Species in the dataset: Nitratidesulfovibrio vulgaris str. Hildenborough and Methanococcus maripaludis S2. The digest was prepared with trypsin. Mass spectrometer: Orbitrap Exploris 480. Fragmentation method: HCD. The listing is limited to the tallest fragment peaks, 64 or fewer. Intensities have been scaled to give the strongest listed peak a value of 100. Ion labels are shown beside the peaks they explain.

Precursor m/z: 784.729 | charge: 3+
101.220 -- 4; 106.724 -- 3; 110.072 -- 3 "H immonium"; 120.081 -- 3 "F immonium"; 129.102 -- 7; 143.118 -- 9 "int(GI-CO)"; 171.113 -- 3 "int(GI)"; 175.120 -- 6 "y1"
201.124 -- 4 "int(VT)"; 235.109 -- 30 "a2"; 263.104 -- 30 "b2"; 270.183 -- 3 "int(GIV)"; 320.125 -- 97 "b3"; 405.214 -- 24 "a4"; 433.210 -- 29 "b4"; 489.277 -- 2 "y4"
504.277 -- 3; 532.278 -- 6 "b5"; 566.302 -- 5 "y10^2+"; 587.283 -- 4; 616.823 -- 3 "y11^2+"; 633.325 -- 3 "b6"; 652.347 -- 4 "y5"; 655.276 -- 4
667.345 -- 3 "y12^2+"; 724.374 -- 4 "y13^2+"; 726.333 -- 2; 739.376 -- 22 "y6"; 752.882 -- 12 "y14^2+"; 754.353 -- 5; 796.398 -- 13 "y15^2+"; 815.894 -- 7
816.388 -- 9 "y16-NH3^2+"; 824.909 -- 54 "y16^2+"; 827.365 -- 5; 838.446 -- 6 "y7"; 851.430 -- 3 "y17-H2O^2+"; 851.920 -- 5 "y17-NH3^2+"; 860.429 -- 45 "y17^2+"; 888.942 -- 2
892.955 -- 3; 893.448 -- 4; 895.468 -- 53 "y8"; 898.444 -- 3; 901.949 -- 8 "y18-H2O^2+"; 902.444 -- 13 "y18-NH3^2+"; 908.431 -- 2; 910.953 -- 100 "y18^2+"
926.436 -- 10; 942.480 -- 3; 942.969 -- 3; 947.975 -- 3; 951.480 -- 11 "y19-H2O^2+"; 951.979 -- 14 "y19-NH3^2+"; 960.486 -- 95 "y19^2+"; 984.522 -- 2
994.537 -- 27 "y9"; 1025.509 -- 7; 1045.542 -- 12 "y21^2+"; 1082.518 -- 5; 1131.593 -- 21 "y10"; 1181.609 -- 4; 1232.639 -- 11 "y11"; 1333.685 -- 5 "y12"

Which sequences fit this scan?
1) DFGIVTAGSGNTTHVGVSYNSLR (prob. 99%)

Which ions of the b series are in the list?
b2, b3, b4, b5 and b6.

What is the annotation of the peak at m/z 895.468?
m/z 895.468 = y8; the last 8 residues (GVSYNSLR), charge 1+.